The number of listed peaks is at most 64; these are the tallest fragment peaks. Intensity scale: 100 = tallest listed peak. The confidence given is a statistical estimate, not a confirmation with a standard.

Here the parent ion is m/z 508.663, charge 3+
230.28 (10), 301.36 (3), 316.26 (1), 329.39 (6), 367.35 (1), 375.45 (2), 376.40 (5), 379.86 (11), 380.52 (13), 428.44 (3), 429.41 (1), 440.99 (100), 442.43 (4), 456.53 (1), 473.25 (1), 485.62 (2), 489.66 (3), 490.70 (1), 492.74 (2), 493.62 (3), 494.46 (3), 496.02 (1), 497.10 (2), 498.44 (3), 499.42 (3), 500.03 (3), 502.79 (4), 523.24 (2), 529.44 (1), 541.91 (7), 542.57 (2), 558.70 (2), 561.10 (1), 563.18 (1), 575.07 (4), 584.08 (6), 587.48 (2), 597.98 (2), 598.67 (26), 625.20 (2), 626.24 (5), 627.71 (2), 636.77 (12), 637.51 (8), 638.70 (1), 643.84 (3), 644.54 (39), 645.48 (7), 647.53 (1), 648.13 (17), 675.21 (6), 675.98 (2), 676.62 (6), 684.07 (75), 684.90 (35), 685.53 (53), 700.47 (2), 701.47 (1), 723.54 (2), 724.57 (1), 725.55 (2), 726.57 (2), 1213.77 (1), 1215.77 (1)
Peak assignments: y1 +K[+229.1629] at 376.40, y3 2+ +FK[+229.1629] at 440.99, y4 2+ +D at 498.44, y5 2+ +S at 541.91, y6 2+ +I at 598.67, b1 +[+229.1629]-V at 329.39, b2 +I at 442.43, b4 +SD at 644.54, b6 2+ +FK[+229.1629] at 575.07, y4-H2O 2+ at 489.66, a1 at 301.36, precursor-H2O 3+ at 502.79, b4 iso1 at 645.48
Top candidate: [+229.1629]-VISDFK[+229.1629]K[+229.1629] (confidence 0.99)
PTMs: a TMT 6/10/11-plex tag on the N-terminus, a TMT 6/10/11-plex tag on K6 and a TMT 6/10/11-plex tag on K7; Species: Homo sapiens; Order not shown by the fragments: F5-K6

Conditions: In terms of species, the sample is from Homo sapiens. Enzymatic digestion was performed using trypsin. MS2 spectra: CID, acquired on Orbitrap Fusion Lumos. Expect fragment mass errors of up to 0.5 m/z.